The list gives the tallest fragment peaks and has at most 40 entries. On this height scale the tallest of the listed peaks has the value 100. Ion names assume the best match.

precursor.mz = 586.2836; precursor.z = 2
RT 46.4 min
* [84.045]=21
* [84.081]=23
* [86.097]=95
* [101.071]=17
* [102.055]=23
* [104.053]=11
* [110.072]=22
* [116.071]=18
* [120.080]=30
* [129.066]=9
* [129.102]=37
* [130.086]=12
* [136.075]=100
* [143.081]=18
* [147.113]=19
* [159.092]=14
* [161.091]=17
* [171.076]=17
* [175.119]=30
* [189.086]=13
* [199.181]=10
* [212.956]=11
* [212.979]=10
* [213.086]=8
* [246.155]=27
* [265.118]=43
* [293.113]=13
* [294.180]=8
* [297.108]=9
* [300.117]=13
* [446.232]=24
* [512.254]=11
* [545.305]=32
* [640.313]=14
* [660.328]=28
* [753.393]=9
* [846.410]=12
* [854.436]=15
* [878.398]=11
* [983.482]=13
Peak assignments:
147.113 y1+
512.254 y4+
640.313 y5+
753.393 y6+
854.436 y7+
983.482 y8+
189.086 b2+
660.328 b6+
129.102 y1-H2O+
130.086 y1-NH3+
171.076 b2-H2O+
300.117 b3-H2O+
161.091 a2+
84.045 immonium E-H2O
84.081 immonium K-NH3
86.097 immonium L/I
101.071 immonium Q
102.055 immonium E
104.053 immonium M
120.080 immonium F
Candidate sequences: {"STETLQSFMK": "very likely"}
Modifications: none | Molecular formula: C50H82N12O18S | Precursor mass error: -5.5 ppm | Intensity explained: 50% | Bonds covered: 6 of 9 | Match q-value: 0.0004 | Source protein: Pitrilysin metalloproteinase 1 (PITRM1, F1MFA3) | Measured neutral mass: 1170.553 Da | Stretches of unproven order: S1-T2, S7-M9

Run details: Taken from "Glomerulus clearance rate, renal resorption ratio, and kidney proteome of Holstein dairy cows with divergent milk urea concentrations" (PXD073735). Source organism: Bos taurus. Sample details: strain: German Holstein; material: kidney cortex and medulla; medium: total mixed ration, 15% crude protein. Digestion was done with trypsin. Recorded on Q Exactive HF.